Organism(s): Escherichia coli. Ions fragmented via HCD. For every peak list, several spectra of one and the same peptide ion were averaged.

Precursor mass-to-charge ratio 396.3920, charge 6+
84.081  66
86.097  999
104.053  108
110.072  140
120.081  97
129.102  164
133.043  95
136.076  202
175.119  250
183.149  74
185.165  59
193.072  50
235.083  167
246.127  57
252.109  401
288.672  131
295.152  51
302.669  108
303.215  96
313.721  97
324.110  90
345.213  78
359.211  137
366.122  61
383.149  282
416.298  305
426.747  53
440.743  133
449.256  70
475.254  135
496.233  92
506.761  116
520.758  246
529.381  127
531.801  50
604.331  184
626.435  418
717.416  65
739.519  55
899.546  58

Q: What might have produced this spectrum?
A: NHMLVGGVRPHLYC[Carbamidomethyl]LPILKR - 0.99

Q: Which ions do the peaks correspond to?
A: imm. K-NH3 (84.081); imm. L/I (86.097); imm. M (104.053); imm. H (110.072); imm. C(cam) (133.043); imm. Y (136.076); y1 (175.119); b2-NH3 (235.083); b2 (252.109); y2 (303.215); y5++ (313.721); b3-NH3 (366.122); b3 (383.149); y3 (416.298); b4 (496.233); y4 (529.381); y5 (626.435); y6 (739.519); y7 (899.546)